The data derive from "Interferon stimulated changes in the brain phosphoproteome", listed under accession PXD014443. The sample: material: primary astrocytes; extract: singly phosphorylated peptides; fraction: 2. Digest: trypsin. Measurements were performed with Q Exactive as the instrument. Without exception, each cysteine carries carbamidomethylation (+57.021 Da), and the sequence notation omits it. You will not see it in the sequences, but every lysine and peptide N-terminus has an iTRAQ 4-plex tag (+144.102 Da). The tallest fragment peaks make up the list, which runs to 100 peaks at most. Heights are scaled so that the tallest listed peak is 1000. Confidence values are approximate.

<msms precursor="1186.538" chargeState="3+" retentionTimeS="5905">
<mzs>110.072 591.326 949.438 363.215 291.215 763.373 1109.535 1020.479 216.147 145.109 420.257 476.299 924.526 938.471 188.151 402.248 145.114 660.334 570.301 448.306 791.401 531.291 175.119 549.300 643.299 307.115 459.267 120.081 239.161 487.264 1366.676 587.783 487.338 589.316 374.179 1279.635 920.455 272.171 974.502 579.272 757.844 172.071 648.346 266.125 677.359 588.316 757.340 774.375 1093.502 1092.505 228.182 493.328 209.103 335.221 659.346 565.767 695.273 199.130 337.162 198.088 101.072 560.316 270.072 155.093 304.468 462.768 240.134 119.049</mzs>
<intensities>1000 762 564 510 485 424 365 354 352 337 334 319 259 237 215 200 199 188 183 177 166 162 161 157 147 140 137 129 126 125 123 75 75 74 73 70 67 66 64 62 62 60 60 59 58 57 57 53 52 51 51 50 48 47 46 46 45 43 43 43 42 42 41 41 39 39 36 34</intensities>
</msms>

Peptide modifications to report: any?
Negative.

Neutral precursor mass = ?
Neutral mass: 3556.592 Da; formula: (m/z − 1.00728) × 3.

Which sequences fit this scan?
#1 AFLDGDADAHQNNSTSSNSDSGIGNFNQEEK [high]

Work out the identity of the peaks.
101.072 = imm Q, 110.072 = imm H, 120.081 = imm F, 145.109 = whole tag, 172.071 = int(GN), 188.151 = a1, 209.103 = int(AH), 216.147 = b1, 266.125 = int(HQ), 291.215 = y1, 335.221 = a2, 337.162 = int(AHQ), 363.215 = b2, 402.248 = y2-H2O, 420.257 = y2, 448.306 = a3, 476.299 = b3, 531.291 = y3-H2O, 549.300 = y3, 579.272 = b10++, 591.326 = b4, 643.299 = b11++, 648.346 = b5, 659.346 = y4-H2O, 660.334 = y4-NH3, 677.359 = y4, 757.340 = b13++, 757.844 = b13++ M+1, 763.373 = b6, 774.375 = y5-NH3, 791.401 = y5, 920.455 = y6-H2O, 938.471 = y6, 949.438 = b8, 1020.479 = b9, 1092.505 = y8-NH3, 1093.502 = y8-NH3 M+1, 1109.535 = y8, 1279.635 = y10, 1366.676 = y11

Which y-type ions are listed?
y1, y2, y3, y4, y5, y6, y8, y10 and y11.

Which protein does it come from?
Regulator of G-protein signaling 12 (Rgs12, Q8CGE9), residues 403 to 433.